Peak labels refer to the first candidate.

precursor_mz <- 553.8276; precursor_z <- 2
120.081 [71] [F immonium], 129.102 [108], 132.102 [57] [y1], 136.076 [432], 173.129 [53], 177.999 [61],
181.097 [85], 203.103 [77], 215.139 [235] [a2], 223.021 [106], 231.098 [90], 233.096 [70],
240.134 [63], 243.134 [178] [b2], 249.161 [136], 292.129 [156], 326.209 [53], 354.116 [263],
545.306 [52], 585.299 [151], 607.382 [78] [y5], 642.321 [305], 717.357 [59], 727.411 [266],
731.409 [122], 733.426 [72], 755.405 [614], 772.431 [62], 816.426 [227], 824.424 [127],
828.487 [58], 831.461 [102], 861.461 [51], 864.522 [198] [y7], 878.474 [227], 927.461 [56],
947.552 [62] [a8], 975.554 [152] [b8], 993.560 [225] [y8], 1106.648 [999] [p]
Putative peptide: LEEKFKSLL
Match confidence: 0.65
Also possible: LEEKLKYAI (prob. 0.30)
More than one sequence is compatible with the scan.

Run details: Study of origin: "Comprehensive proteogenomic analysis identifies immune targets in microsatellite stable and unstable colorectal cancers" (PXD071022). This one is from Homo sapiens. The sample: material: primary tumor tissue (colon); clinical group: colorectal adenocarcinoma; extract: HLA class I peptides (W6/32 immunoprecipitation). Keep in mind that nobody digested this sample with a protease before measuring it. MS instrument: Orbitrap Ascend.